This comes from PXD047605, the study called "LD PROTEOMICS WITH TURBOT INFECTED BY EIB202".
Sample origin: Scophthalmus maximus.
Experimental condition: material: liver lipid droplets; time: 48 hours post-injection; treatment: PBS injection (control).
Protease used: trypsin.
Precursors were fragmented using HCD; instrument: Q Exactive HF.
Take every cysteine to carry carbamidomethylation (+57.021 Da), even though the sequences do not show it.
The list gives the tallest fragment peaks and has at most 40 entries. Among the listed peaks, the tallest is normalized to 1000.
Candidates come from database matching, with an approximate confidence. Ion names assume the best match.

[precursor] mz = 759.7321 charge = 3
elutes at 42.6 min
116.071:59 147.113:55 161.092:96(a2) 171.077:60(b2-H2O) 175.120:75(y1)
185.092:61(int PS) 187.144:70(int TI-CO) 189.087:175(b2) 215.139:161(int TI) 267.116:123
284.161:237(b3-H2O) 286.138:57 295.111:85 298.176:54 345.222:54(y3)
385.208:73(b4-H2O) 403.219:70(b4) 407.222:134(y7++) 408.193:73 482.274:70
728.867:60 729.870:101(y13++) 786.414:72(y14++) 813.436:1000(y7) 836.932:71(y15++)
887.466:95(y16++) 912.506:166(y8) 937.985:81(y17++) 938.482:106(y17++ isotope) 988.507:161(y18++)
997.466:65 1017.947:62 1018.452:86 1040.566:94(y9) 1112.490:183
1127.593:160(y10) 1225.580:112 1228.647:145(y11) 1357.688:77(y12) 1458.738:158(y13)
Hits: {"STITTTTITETSQVPSFHGIR": "almost certain, 99%"}
Modified residues: none
Formula: C98H161N27O35
Calculated mass: 2276.1648 Da
Precursor mass error: +4.2 ppm
Explained intensity: 77%
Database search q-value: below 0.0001
Precursor neutral mass: 2276.174 Da